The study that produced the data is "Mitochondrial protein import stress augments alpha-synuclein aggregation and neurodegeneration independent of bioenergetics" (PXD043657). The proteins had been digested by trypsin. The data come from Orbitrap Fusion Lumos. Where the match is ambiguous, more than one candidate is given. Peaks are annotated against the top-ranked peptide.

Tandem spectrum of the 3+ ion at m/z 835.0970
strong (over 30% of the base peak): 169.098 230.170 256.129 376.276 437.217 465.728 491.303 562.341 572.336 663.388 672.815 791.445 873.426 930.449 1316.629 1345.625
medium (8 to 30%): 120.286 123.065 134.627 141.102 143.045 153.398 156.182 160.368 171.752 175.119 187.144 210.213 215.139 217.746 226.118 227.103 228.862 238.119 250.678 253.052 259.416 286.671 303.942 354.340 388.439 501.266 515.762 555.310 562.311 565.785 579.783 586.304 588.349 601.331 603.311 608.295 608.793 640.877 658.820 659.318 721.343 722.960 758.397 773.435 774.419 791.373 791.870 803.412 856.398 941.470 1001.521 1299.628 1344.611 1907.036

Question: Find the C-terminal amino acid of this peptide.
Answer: Lysine [K].

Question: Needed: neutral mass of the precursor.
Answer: 2502.269 Da, found by subtracting 1.00728 from the m/z and multiplying the difference by 3.

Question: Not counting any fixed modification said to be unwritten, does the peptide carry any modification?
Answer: Affirmative: a TMT 6/10/11-plex tag on the N-terminus and a TMT 6/10/11-plex tag on K20.

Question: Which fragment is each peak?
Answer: int PA-CO (141.102) | int PA (169.098) | int EP (227.103) | whole tag (230.170) | int PAS-H2O (238.119) | int PAS (256.129) | b3 2+ (286.671) | y1 (376.276) | b6 2+ (437.217) | b7 2+ (465.728) | y2 (491.303) | b3-NH3 (555.310) | y3 (562.341) | b3 (572.336) | b9 2+ (579.783) | b10 2+ (608.295) | b10 2+ 13C (608.793) | y4 (663.388) | b11 2+ (672.815) | b12 2+ (721.343) | b5 (758.397) | y5-H2O (773.435) | y5-NH3 (774.419) | b14-H2O 2+ (791.373) | y5 (791.445) | b14-NH3 2+ (791.870) | b6-NH3 (856.398) | b6 (873.426) | b7 (930.449) | a11 (1316.629) | b11 (1344.611) | b11 13C (1345.625)

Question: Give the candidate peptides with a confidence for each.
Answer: [+229.1629]-RADGEDGVEGEPASLQTADK[+229.1629] (confidence 0.99)

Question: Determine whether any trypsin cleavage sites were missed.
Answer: Yes: after R1 (1 in all).